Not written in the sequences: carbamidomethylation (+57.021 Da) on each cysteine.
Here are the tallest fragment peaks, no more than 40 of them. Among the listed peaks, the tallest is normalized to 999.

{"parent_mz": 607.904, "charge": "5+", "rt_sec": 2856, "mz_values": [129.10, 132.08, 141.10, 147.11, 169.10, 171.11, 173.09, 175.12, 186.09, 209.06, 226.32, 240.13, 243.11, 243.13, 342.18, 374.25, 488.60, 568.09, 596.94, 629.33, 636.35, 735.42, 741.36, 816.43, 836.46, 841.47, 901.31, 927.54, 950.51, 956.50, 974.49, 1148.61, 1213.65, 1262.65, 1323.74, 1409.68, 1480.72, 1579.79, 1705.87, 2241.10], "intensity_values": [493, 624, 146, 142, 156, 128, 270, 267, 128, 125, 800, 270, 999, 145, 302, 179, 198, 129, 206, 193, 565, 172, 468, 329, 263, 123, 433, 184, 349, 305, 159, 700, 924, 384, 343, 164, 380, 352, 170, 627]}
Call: AEPAQNALPFSHSAGDRTQGLSHASSAISK
How sure: uncertain, 60%
Next best: none found
Precursor neutral mass: 3034.484 Da
Fragment ions: 2241.10 is y22, 129.10 is y1-H2O, 173.09 is a2, 1409.68 is y28-NH3++, 147.11 is y1
Looks chimeric with: NQVAM[Oxidation]NPTNTVFDAKR/3 at m/z 607.97, with 175.12 is y1, 243.11 is b2, 342.18 is b3, 374.25 is y3, 636.35 is y5, 735.42 is y6, 836.46 is y7, 950.51 is y8, 1148.61 is y10, 1262.65 is y11, 1480.72 is y13, 1579.79 is y14

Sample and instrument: The sample originates from Rattus norvegicus. The protease used was trypsin. The spectra were recorded on Orbitrap Exploris 480.